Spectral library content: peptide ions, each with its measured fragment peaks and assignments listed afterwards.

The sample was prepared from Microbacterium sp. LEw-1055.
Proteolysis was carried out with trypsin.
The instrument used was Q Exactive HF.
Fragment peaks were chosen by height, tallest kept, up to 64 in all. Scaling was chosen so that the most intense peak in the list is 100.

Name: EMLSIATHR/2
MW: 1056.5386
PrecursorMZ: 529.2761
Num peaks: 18
84.081 23
86.092 7
86.097 100 immonium L/I
102.055 8 a1
120.081 9
129.102 9
167.081 12
175.118 33 y1
185.092 21
185.128 10 internal-IA
201.122 6 internal-LS
215.138 8
233.095 30 a2
261.090 10 b2
484.261 24 y4
684.377 33 y6
710.072 7
797.453 7 y7
Conf.: 0.99

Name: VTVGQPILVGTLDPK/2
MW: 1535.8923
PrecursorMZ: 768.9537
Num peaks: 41
128.107 19
129.103 22 y1-H2O
138.092 5
147.113 9 y1
157.097 23 internal-VG
173.128 64 a2
174.123 34
183.113 75 b2-H2O
183.150 26 internal-PI-CO
186.088 27 internal-GQ
201.124 76 b2
211.144 39 internal-PI
226.154 18 y2-H2O
237.160 7
240.133 7 internal-TVG-H2O
244.166 100 y2
258.147 6 internal-TVG
282.181 41 b3-H2O
285.155 36 internal-VGQ
324.230 39 internal-PIL
339.202 8 b4-H2O
357.214 10 b4
359.190 7 y3
368.194 7
374.240 9
386.202 16 internal-TVGQ
387.190 6 internal-GTLD
395.304 6
423.297 17 internal-PILV
485.267 5 b5
486.258 16
563.358 9
599.339 6
608.381 6
630.347 31 y6
729.417 8 y7
809.476 47
842.492 21 y8
1052.631 85 y10
1237.714 7 y12
1238.735 6
Conf.: 0.99

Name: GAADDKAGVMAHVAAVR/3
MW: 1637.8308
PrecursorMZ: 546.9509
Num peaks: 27
115.087 8 internal-AA-CO
129.066 60 b2
129.102 100
143.081 6 internal-AA
155.082 28
158.092 7 y1-NH3
175.119 67 y1
200.103 9 b3
209.104 6 internal-AH
209.140 11
226.119 29
242.150 10 internal-VAA
244.129 11 internal-DK
257.160 8 y2-NH3
302.100 6 internal-ADD
345.220 6 y3
412.187 7
416.261 83 y4
515.330 65 y5
652.391 30 y6
653.383 7
686.314 7 b8
723.426 30 y7
854.471 22 y8
987.449 7 b11
1010.556 9 y10
1081.596 11 y11
Conf.: 0.98